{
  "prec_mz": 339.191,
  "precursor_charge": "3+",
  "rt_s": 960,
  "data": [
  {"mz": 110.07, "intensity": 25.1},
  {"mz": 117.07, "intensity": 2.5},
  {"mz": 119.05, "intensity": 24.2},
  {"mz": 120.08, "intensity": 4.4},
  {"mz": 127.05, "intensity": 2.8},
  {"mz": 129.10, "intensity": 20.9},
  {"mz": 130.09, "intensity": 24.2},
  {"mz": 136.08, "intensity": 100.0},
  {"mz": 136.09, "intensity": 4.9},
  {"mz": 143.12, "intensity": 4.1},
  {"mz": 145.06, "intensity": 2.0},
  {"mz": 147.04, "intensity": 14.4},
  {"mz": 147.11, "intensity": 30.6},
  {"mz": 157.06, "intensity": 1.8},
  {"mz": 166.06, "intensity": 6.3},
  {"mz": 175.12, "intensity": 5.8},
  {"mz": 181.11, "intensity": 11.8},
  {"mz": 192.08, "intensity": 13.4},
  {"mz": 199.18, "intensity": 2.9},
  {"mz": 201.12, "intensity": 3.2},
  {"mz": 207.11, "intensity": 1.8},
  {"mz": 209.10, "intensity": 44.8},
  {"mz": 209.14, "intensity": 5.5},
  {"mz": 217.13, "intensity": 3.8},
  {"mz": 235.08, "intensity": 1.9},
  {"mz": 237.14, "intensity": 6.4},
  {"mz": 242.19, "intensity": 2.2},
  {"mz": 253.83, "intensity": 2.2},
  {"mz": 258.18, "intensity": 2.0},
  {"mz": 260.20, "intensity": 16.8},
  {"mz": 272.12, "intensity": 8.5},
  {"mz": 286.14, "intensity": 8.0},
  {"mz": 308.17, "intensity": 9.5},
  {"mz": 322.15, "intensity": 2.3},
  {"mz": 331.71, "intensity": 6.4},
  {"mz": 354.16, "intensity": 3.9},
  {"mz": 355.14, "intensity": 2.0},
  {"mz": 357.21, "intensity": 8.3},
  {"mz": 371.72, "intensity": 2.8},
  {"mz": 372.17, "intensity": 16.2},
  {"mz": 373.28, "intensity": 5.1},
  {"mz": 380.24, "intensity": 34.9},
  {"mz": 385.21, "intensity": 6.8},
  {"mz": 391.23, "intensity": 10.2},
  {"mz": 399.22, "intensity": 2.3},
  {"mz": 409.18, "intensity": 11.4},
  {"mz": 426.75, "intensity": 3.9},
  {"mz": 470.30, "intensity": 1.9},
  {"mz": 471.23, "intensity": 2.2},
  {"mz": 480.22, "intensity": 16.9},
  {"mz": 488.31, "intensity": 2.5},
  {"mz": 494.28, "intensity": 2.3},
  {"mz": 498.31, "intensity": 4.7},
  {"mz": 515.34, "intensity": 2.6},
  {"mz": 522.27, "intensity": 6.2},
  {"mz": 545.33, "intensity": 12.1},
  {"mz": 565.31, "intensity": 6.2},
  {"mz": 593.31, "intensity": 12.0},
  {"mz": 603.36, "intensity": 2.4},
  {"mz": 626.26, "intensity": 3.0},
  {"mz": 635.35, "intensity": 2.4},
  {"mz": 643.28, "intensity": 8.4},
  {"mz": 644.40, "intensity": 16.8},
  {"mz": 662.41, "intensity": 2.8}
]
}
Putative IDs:
1) YAHVGDIIK | very high
Modified residues: none; Chemical formula: C47H74N12O13; Explained intensity: 65%; Bonds covered: 8 of 8; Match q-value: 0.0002
Interpreted peaks: imm(Y) 136.08, int. AH 209.10, y1 147.11, imm(H) 110.07, y1-17 130.09, y1-18 129.10, y6 644.40, y2 260.20, b3 372.17, y5 545.33, int. AH-28 181.11, int. HVGD 409.18, y7^2+ 391.23, int. AHV 308.17, int. VGD 272.12, b6 643.28, int. GDI 286.14, int. VGDI 385.21, int. HV 237.14, y3 373.28, y8^2+ 426.75, b3-18 354.16, y4 488.31, int. GDII 399.22, b6^2+ 322.15, y2-18 242.19, b4 471.23, y4-18 470.30, a2 207.11

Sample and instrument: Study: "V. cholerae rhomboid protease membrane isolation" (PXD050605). The biological source of the sample is Vibrio cholerae O1 biovar El Tor str. N16961. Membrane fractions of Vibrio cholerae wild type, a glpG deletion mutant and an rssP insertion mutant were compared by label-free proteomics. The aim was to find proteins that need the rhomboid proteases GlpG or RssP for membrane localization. Enzyme: trypsin. Measured on Orbitrap Fusion Lumos.